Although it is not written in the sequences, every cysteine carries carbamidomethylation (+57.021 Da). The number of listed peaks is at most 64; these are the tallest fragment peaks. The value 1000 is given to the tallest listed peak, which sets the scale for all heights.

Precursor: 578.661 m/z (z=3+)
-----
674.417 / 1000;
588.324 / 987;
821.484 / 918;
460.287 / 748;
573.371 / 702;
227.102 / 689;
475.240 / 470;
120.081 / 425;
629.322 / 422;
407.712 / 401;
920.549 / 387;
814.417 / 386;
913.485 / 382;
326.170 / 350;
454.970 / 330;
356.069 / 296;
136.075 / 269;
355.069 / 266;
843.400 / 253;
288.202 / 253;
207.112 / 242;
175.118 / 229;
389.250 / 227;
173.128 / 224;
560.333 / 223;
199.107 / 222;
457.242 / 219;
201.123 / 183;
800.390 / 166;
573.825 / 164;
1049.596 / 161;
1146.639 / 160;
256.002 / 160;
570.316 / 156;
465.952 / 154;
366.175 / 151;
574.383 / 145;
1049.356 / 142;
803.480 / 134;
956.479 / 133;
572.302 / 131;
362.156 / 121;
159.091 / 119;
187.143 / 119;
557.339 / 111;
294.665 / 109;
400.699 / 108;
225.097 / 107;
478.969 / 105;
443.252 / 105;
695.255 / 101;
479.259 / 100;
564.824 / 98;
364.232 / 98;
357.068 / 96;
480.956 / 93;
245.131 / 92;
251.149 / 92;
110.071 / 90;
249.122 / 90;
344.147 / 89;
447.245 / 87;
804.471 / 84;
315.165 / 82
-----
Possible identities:
  HSHLLPEVFTLATLR [confident]
Calculated mass: 1732.9624 Da
Explained intensity: 68%
Bonds covered: 13 of 14
Protein: Polyunsaturated fatty acid lipoxygenase ALOX15B (ALOX15B, O15296)
Location: 376-390
Protein's organism: Homo sapiens
Peaks accounted for: 175.118 [y1], 288.202 [y2], 389.250 [y3], 460.287 [y4], 573.371 [y5], 674.417 [y6], 821.484 [y7], 920.549 [y8], 1049.596 [y9], 1146.639 [y10], 573.825 [y10(2+)], 225.097 [b2], 362.156 [b3], 475.240 [b4], 588.324 [b5], 294.665 [b5(2+)], 814.417 [b7], 407.712 [b7(2+)], 913.485 [b8], 457.242 [b8(2+)], 803.480 [y7-H2O], 564.824 [y10-H2O(2+)], 344.147 [b3-H2O], 570.316 [b5-H2O], 572.302 [b10-H2O(2+)], 447.245 [a4], 199.107 [int PE-CO], 227.102 [int PE], 249.122 [int FT], 251.149 [int HL], 326.170 [int PEV], 364.232 [int HLL], 110.071 [immonium H], 120.081 [immonium F]

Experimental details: The specimen is from Homo sapiens. Dissociation method: HCD.